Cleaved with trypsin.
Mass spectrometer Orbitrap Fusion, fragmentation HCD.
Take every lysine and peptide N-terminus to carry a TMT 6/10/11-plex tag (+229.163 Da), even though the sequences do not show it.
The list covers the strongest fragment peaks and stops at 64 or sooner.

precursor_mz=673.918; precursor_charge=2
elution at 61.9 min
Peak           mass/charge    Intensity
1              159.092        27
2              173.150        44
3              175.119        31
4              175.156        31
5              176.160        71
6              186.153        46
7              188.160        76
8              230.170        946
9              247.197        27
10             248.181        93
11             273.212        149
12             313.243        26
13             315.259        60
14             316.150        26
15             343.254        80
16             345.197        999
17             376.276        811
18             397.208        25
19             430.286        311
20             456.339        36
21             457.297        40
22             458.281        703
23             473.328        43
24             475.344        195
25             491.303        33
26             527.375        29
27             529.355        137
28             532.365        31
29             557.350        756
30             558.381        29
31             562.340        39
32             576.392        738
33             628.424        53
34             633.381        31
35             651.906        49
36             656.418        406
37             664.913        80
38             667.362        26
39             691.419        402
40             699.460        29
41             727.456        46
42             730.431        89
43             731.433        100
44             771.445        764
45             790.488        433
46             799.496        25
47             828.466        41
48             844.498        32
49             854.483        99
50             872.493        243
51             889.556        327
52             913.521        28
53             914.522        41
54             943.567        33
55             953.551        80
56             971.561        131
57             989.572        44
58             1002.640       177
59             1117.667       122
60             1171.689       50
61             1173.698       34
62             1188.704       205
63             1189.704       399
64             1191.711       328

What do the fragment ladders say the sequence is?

Precursor m/z 673.918, charge 2+, neutral mass 1345.821 Da.

For the y series, read from the C-terminus and start from water plus a proton (19.018):
y1 376.276: +357.258 = K(+229.16)
y2 475.344: +99.068 = V
y3 576.392: +101.048 = T
y4 691.419: +115.027 = D
y5 790.488: +99.069 = V
y6 889.556: +99.068 = V
y7 1002.640: +113.084 = L/I
Spacing between the final y ion and MH+: 344.19 = D with the terminal +229.16

b series, reading in from the N-terminus, initial value a proton (1.007):
b1 345.197: +344.190 = D with the terminal +229.16
b2 458.281: +113.084 = L/I
b3 557.350: +99.069 = V
b4 656.418: +99.068 = V
b5 771.445: +115.027 = D
b6 872.493: +101.048 = T
b7 971.561: +99.068 = V
The gap from the last b ion to the whole peptide (MH+, less water) is 357.26, which corresponds to K(+229.16)

Calculated mass 1345.822 Da; matched peptide DIVVDTVK. The mass differences alone cannot distinguish L from I.

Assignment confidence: 99%
Fragment ions:
230.170,whole tag
316.150,internal VDT
345.197,b1
376.276,y1
430.286,a2
458.281,b2
475.344,y2
529.355,a3
557.350,b3
558.381,y3-H2O
576.392,y3
628.424,a4
656.418,b4
664.913,parent-H2O++
691.419,y4
771.445,b5
790.488,y5
844.498,a6
854.483,b6-H2O
872.493,b6
889.556,y6
943.567,a7
953.551,b7-H2O
971.561,b7
1002.640,y7